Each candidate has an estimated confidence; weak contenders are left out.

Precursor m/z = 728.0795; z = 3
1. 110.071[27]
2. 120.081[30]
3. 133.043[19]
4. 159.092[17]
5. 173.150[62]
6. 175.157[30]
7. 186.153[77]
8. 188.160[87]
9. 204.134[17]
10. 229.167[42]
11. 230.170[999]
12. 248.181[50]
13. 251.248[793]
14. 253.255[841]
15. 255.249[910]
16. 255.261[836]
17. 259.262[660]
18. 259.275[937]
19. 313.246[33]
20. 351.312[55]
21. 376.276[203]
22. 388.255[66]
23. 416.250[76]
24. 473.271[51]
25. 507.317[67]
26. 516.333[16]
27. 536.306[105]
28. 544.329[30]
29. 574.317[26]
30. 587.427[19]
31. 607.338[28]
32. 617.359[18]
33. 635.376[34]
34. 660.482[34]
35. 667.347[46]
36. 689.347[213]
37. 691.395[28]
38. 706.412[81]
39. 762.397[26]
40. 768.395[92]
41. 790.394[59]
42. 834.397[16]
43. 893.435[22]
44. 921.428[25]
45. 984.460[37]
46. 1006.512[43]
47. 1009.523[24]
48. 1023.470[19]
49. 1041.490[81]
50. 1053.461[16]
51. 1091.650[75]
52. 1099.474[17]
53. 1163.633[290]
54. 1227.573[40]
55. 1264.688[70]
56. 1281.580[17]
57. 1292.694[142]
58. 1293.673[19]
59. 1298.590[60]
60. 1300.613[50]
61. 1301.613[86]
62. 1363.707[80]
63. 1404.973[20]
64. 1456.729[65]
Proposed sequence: (tmt)-K(tmt)TLSC(cam)DEAIAQMK(tmt)
Posterior probability: 90%
Monoisotopic mass: 2181.2106 Da | Precursor mass error: +2.8 ppm | Share of listed intensity explained: 17% | Taxon: Mytilus galloprovincialis | Order taken from the database: T2-E7, A8-I9
Fragment matches: 230.170 tag ion, 376.276 y1+, 1292.694 b7+, 706.412 y4+, 507.317 y2+, 635.376 y3+, 660.482 a2+, 587.427 b1+, 133.043 immonium C(cam)
Further peaks fit a co-eluting peptide: (tmt)-WGTDTMC(cam)K(tmt) (2+), giving 473.271 b2+, 536.306 y2+, 574.317 b3+, 667.347 y3+, 689.347 b4+, 768.395 y4+, 790.394 b5+, 921.428 b6+, 1041.490 y7+

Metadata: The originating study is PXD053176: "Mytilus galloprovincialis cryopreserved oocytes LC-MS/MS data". Sample origin: Mytilus galloprovincialis. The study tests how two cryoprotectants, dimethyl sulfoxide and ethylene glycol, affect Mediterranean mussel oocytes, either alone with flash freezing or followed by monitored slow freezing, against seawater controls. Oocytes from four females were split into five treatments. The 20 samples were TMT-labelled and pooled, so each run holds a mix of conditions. Experimental condition: material: oocytes; multiplexed conditions: seawater control, DMSO 1.5 M, ethylene glycol 1.5 M, each cryoprotectant with flash freezing or monitored slow freezing; fraction: 6. Protease: trypsin. The mass spectrometer was LTQ Orbitrap Elite.